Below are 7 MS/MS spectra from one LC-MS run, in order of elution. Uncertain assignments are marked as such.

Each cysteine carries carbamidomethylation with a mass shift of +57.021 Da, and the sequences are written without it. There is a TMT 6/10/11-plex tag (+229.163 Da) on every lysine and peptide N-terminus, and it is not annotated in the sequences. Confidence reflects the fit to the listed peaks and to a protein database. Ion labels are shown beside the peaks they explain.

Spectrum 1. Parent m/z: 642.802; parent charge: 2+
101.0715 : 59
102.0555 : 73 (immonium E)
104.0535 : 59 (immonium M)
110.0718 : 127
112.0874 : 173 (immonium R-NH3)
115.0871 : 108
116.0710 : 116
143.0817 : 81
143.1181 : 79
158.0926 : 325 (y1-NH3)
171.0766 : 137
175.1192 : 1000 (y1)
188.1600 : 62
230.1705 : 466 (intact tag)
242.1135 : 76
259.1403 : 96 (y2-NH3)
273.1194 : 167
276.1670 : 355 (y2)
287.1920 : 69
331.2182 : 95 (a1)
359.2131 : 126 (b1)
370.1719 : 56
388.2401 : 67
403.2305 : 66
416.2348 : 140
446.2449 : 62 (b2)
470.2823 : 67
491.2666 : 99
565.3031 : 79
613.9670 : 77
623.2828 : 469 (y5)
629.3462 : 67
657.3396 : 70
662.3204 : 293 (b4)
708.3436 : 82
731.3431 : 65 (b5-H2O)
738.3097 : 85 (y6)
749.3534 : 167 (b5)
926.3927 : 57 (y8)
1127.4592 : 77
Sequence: ESTN[Deamidated]SMETR [0.99]
PTMs: deamidation on N4
Taxon: Mus musculus
Order taken from the database: M6-E7

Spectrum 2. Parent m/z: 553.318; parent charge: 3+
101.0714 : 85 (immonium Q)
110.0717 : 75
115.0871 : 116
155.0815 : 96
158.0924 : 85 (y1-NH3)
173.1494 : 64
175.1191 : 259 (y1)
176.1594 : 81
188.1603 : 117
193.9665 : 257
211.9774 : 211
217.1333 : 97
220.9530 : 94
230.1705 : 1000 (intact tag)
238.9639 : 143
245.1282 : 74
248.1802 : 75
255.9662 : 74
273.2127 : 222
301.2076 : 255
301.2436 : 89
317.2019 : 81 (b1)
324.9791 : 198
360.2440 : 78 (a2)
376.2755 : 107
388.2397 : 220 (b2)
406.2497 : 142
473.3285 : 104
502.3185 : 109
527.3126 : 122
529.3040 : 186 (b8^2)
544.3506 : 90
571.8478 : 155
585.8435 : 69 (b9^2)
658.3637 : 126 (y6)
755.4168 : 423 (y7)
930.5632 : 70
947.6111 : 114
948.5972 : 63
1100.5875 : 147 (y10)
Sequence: SAR[Methyl]PFTPGLQGQR [0.70]

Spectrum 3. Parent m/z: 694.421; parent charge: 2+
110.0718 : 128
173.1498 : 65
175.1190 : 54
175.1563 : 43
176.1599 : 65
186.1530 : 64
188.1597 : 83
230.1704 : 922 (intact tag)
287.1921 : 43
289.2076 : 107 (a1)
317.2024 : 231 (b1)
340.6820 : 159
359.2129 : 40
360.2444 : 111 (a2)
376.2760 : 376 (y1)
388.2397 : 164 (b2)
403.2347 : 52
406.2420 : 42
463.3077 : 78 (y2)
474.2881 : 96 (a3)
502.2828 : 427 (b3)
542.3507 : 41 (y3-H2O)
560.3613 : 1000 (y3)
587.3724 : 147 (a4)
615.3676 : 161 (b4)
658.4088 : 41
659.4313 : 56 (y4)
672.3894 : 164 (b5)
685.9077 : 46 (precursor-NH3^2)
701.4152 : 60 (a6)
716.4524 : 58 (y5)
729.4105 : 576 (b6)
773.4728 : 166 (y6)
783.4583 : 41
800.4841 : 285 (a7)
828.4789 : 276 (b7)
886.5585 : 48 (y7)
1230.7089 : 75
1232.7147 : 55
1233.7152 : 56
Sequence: SANLGGVPSK [0.99]
PTMs: only the fixed ones
Taxon: Mus musculus
Order taken from the database: none

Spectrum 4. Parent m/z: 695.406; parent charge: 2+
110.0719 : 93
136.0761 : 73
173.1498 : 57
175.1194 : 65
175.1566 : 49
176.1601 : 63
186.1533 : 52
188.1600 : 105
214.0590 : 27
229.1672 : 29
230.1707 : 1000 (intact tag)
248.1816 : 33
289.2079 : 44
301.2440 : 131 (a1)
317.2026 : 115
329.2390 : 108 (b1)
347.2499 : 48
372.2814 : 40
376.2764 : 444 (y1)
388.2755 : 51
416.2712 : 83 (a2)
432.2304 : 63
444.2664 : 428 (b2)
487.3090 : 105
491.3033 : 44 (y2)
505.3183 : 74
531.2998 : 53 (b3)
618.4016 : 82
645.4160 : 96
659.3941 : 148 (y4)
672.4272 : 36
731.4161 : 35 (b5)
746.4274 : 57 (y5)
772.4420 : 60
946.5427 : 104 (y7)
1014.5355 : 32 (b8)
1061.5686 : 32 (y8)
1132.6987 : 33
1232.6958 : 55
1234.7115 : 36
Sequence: VN[Deamidated]SLSPADK [0.99]
PTMs: deamidation on N2
Taxon: Mus musculus
Order taken from the database: P6-A7

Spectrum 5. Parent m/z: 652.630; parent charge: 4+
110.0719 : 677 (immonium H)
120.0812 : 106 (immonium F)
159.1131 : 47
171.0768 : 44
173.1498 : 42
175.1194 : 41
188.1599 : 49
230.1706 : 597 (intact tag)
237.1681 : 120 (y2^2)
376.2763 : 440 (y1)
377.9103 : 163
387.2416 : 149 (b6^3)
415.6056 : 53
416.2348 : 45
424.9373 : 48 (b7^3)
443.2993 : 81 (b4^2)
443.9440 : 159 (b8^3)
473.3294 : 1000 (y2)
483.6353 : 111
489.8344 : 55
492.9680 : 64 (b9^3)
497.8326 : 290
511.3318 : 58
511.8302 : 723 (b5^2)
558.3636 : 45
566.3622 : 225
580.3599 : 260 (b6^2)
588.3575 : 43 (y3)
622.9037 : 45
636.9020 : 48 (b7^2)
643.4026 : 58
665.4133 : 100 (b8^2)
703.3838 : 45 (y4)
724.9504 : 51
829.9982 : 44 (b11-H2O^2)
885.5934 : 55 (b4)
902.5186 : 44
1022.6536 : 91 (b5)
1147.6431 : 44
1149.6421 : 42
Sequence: KQLGHHIGFLSVQ[Deamidated]DDPK [0.55]; or KQLGHHIGFLSVQDDPK at M+1 [0.35]
Deamidation and a 13C precursor both add about 1 Da.
Taxon: Mus musculus

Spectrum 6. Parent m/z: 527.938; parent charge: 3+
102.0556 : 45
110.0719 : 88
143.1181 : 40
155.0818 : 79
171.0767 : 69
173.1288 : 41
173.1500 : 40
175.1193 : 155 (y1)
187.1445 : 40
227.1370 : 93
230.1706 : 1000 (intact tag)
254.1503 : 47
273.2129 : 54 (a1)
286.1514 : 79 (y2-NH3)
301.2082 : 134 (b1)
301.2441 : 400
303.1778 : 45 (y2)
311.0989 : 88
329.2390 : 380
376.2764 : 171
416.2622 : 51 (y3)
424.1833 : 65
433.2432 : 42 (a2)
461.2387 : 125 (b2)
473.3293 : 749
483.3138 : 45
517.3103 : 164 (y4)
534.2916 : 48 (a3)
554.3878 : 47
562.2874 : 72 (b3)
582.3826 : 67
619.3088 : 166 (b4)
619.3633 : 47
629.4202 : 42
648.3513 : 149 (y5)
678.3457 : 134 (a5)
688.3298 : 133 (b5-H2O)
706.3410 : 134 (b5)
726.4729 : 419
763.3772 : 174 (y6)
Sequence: ACTGSLN[Deamidated]MTLQR [0.99]
PTMs: deamidation on N7
Taxon: Mus musculus
Order taken from the database: none

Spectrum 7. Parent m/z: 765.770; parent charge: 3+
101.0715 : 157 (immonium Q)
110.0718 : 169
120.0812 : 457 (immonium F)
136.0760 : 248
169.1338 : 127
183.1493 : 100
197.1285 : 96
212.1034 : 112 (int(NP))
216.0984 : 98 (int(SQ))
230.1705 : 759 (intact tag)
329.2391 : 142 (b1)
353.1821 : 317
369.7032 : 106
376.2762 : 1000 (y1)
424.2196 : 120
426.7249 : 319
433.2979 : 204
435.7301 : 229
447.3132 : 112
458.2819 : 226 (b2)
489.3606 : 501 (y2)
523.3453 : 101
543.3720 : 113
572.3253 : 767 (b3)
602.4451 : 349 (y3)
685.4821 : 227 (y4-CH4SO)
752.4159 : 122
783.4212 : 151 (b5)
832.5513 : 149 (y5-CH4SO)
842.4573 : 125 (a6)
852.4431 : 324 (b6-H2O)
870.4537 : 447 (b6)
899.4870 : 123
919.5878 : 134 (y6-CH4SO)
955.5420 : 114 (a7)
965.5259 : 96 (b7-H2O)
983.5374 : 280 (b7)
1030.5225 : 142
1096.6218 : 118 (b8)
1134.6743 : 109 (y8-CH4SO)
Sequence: VENPNSLISQSFM[Oxidation]LLK at M+1 [0.99]
PTMs: oxidation on M13
Taxon: Mus musculus
Order taken from the database: P4-N5, S9-M13

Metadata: The sample originates from Mus musculus. The sample: material: skeletal muscle. The proteins underwent trypsin digestion. Data were collected on Q Exactive HF.